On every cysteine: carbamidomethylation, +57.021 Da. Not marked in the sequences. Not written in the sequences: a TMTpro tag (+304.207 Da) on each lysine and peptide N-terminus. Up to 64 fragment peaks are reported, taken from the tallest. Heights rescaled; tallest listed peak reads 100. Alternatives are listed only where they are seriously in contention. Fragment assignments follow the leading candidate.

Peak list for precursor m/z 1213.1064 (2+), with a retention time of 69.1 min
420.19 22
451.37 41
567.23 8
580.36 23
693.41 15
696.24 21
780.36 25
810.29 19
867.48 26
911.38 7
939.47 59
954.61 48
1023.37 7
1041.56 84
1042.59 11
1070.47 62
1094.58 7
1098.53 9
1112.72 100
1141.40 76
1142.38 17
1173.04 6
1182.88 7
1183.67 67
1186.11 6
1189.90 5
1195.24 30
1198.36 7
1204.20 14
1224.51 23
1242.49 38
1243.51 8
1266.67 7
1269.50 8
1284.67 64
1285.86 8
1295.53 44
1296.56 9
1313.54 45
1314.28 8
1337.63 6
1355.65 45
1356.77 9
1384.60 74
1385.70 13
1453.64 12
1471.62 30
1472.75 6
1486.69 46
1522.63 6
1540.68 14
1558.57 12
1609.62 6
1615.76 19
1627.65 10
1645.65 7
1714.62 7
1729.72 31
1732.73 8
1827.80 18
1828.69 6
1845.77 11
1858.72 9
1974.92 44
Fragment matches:
| m/z | ion |
|---|---|
| 451.37 | y_1 +K |
| 580.36 | y_2 +E |
| 693.41 | y_3 +L |
| 780.36 | y_4 +S |
| 867.48 | y_5 +S |
| 954.61 | y_6 +S |
| 1041.56 | y_7 +S |
| 1112.72 | y_8 +A |
| 1183.67 | y_9 +A |
| 1284.67 | y_10 +T |
| 1355.65 | y_11 +A |
| 1486.69 | y_12 +M |
| 1615.76 | y_13 +E |
| 1729.72 | y_14 +N |
| 1858.72 | y_15 +E |
| 420.19 | b_1 +D |
| 567.23 | b_2 +F |
| 696.24 | b_3 +E |
| 810.29 | b_4 +N |
| 939.47 | b_5 +E |
| 1070.47 | b_6 +M |
| 1141.40 | b_7 +A |
| 1242.49 | b_8 +T |
| 1313.54 | b_9 +A |
| 1384.60 | b_10 +A |
| 1471.62 | b_11 +S |
| 1558.57 | b_12 +S |
| 1645.65 | b_13 +S |
| 1732.73 | b_14 +S |
| 1845.77 | b_15 +L |
| 1974.92 | b_16 +E |
| 1094.58 | y_8-H2O |
| 1266.67 | y_10-H2O |
| 1337.63 | y_11-H2O |
| 1224.51 | b_8-H2O |
| 1295.53 | b_9-H2O |
| 1453.64 | b_11-H2O |
| 1540.68 | b_12-H2O |
| 1627.65 | b_13-H2O |
| 1714.62 | b_14-H2O |
| 1827.80 | b_15-H2O |
| 911.38 | a_5 |
| 1204.20 | parent-H2O++ |
| 1042.59 | y_7 iso1 |
| 1142.38 | b_7 iso1 |
| 1243.51 | b_8 iso1 |
| 1285.86 | y_10 iso1 |
| 1356.77 | y_11 iso1 |
| 1385.70 | b_10 iso1 |
| 1472.75 | b_11 iso1 |
| 1828.69 | b_15-H2O iso1 |
Candidate sequences:
* DFENEMATAASSSSLEK | 0.99
Error: +0.3 ppm
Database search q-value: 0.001
Neutral mass: 2424.198 Da
Cleavage: one end was not made by the enzyme

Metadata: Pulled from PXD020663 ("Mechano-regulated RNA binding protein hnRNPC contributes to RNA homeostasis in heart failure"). Sample from Homo sapiens. Digestion was done with trypsin. Instrument used: Orbitrap Fusion Lumos. Fragmentation used: CID. Fragment masses are of low resolution, good to about 0.5 m/z.